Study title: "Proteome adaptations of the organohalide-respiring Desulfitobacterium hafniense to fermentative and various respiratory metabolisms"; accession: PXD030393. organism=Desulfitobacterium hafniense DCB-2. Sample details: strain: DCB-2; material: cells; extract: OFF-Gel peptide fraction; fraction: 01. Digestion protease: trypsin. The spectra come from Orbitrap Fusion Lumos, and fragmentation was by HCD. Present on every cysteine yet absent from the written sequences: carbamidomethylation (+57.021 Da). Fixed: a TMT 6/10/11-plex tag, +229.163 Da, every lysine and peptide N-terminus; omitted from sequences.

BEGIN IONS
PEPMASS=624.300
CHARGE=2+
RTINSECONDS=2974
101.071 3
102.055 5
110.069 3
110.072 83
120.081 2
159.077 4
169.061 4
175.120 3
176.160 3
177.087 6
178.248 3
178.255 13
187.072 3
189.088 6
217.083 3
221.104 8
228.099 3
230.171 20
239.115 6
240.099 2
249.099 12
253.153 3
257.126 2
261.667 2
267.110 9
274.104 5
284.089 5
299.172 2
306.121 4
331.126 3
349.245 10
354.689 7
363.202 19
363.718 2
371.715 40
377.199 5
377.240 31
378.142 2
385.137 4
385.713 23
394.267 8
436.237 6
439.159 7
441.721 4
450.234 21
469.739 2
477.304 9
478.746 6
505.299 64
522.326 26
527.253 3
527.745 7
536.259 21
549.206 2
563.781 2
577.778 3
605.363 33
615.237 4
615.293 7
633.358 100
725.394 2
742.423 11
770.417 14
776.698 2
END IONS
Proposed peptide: FQQHEGDTG (high, 99%)
Modifications: only the fixed ones
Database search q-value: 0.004
Precursor neutral mass: 1246.585 Da
What each peak is: 177.087 [y2] | 615.237 [y6] | 377.240 [b1] | 505.299 [b2] | 633.358 [b3] | 770.417 [b4] | 385.713 [b4(2+)] | 450.234 [b5(2+)] | 478.746 [b6(2+)] | 536.259 [b7(2+)] | 159.077 [y2-H2O] | 274.104 [y3-H2O] | 331.126 [y4-H2O] | 377.199 [b4-NH3(2+)] | 441.721 [b5-NH3(2+)] | 469.739 [b6-H2O(2+)] | 527.253 [b7-H2O(2+)] | 527.745 [b7-NH3(2+)] | 577.778 [b8-H2O(2+)] | 349.245 [a1] | 477.304 [a2] | 605.363 [a3] | 742.423 [a4] | 615.293 [p-H2O(2+)] | 169.061 [int EG-H2O] | 187.072 [int EG] | 189.088 [int DT-CO] | 217.083 [int DT] | 239.115 [int HE-CO] | 249.099 [int HE-H2O] | 257.126 [int QQ] | 267.110 [int HE] | 439.159 [int HEGD] | 101.071 [immonium Q] | 102.055 [immonium E] | 110.072 [immonium H] | 120.081 [immonium F] | 230.171 [cleaved tag]